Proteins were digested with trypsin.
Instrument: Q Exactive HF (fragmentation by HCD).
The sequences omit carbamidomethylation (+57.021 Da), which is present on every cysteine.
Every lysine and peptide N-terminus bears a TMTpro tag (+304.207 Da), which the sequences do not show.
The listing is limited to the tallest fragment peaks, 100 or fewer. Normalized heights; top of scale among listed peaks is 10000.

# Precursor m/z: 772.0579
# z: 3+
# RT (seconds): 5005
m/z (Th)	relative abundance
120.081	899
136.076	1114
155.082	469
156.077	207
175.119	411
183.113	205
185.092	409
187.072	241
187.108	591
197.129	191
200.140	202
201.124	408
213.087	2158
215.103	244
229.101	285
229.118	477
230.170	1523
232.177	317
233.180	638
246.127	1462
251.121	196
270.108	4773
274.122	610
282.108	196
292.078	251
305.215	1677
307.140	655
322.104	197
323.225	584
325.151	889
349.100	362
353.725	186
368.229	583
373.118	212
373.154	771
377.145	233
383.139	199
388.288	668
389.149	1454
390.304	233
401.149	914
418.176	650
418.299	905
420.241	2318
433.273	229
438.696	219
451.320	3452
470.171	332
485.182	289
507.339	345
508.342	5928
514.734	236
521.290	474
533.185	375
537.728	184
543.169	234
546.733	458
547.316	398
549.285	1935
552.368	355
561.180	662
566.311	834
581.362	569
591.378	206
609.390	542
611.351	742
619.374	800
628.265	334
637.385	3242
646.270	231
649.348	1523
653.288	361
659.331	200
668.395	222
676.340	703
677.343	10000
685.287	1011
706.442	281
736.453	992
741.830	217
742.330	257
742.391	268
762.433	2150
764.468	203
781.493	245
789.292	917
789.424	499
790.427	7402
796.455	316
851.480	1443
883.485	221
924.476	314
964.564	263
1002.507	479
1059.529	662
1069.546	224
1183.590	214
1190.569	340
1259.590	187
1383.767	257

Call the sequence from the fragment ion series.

The neutral mass calculated from the precursor m/z 772.0579 and charge 3+ is 2313.152 Da.

We read the y series from the C-terminus, starting from water plus a proton (19.018):
y1 451.320: +432.302 = K(+304.21)
y2 508.342: +57.022 = G
y3 637.385: +129.043 = E
y4 736.453: +99.068 = V
y5 851.480: +115.027 = D
y6 964.564: +113.084 = L/I
From the final y ion to the whole peptide (MH+): 1349.60 = a stretch that the mass alone does not identify

b ladder, starting at 1.007 for a proton, read from the N-terminus:
b1 420.241: +419.234 = D with the terminal +304.21
b2 549.285: +129.044 = E
b3 677.343: +128.058 = Q
b4 790.427: +113.084 = L/I
b6 1002.507: +212.080 = a gap that may be D + P (this step gives no order)
b7 1059.529: +57.022 = G
b8 1190.569: +131.040 = M

Joining the ladders at b 1190.569 and y 964.564: 160.03 = C(+57.02)

Reading, N- to C-terminus: DEQL{212.080}GMCLDVEGK (unresolved stretches are given as masses). Leu and Ile weigh the same, so both are written L.

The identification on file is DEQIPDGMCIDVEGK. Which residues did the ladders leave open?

212.080 = PD (calculated 212.080)
Whole peptide: calculated 2313.148 Da, measured 2313.152.

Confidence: 0.99
Annotated peaks: b3 677.343, b4 790.427, y2 508.342, internal PDG 270.108, y1 451.320, y3 637.385, b1 420.241, internal PD 213.087, a4 762.433, b2 549.285, intact tag 305.215, a3 649.348, internal CI-CO 246.127, internal CID 389.149, y5 851.480, y4 736.453, internal PDGM 401.149, y3-H2O 619.374, internal PDGMC 561.180, b7 1059.529, internal CI 274.122, internal DV-CO 187.108, b6 1002.507, internal ID 229.118, a2 521.290, internal PD-CO 185.092, internal ID-CO 201.124, internal GMC 349.100, b8 1190.569, y6 964.564, internal MC 292.078, internal DV 215.103, internal EG 187.072, b3-H2O 659.331